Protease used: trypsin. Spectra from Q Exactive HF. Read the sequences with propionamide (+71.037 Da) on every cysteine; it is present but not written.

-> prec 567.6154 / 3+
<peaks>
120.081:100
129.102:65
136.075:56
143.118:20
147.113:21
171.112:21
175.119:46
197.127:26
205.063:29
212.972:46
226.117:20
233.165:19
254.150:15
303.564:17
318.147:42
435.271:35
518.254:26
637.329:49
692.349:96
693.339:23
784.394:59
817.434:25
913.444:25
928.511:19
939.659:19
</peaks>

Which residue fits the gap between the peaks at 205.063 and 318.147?
The spacing comes out at 113.084. That corresponds to leucine or isoleucine (L/I), residue mass 113.084.

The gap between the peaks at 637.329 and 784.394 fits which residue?
Taking the difference yields 147.065, in agreement with phenylalanine (F), residue mass 147.068.

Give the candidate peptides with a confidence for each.
M[+15.9949]GIGGLDKEFSDIFR
Reliability: 0.99

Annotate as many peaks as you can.
175.119 (y1+); 435.271 (y3+); 637.329 (y5+); 784.394 (y6+); 913.444 (y7+); 692.349 (y12++); 205.063 (b2+); 318.147 (b3+); 254.150 (b3-CH4SO+); 143.118 (int GI-CO); 171.112 (int GI); 120.081 (immonium F)

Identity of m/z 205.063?
The m/z 205.063 peak is b2+, meaning the first 2 residues (MG), charge 1+.

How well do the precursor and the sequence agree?
A theoretical m/z of 567.6153 puts the error at +0.2 ppm.